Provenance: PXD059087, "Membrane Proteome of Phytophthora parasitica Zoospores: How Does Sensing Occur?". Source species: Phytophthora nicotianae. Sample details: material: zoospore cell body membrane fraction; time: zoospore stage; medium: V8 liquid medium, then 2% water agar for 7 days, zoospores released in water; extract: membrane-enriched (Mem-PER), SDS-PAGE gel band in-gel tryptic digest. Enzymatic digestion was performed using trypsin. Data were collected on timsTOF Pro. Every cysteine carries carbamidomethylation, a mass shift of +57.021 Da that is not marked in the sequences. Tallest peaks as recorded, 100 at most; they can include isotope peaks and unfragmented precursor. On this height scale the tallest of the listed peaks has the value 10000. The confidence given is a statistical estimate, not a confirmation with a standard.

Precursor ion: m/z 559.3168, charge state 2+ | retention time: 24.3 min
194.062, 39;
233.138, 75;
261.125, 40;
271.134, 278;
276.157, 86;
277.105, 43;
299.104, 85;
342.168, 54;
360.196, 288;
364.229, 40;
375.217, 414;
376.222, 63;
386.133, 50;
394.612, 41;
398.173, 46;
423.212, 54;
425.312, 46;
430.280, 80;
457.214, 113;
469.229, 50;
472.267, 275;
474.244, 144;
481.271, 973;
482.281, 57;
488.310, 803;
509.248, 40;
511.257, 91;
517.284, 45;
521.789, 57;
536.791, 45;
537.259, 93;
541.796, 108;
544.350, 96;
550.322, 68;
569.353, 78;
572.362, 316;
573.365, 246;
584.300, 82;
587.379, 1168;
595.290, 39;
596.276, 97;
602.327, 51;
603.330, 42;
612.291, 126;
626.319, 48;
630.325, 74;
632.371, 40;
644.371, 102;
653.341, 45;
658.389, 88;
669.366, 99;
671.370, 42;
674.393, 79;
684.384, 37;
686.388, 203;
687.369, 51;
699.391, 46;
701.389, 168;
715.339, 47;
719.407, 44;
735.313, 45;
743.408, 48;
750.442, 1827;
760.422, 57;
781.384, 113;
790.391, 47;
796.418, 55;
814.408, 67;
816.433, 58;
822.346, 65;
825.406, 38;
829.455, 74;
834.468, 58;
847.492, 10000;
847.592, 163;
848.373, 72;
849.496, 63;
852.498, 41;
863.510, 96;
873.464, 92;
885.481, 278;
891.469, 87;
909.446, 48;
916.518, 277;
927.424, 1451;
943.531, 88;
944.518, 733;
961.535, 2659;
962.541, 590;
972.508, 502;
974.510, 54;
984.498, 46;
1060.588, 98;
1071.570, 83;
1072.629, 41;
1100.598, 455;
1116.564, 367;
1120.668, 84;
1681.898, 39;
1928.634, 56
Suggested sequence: GVNPYVIVEK
Confidence in the match: 0.99
Formula: C52H84N12O15
Mass error: +1.0 ppm
Intensity explained: 69%
Measured neutral mass: 1116.619 Da
Peptide ends: one end was not made by the enzyme
Peak annotations: {"261.125": "int PY", "276.157": "y2", "375.217": "y3", "376.222": "int YVI", "472.267": "y8-H2O++", "481.271": "y8++", "488.310": "y4", "587.379": "y5", "602.327": "a6", "603.330": "a6 13C", "630.325": "b6", "701.389": "int PYVIVE", "743.408": "b7", "750.442": "y6", "847.492": "y7", "943.531": "y8-H2O", "944.518": "y8-NH3", "961.535": "y8", "962.541": "y8 13C", "1060.588": "y9"}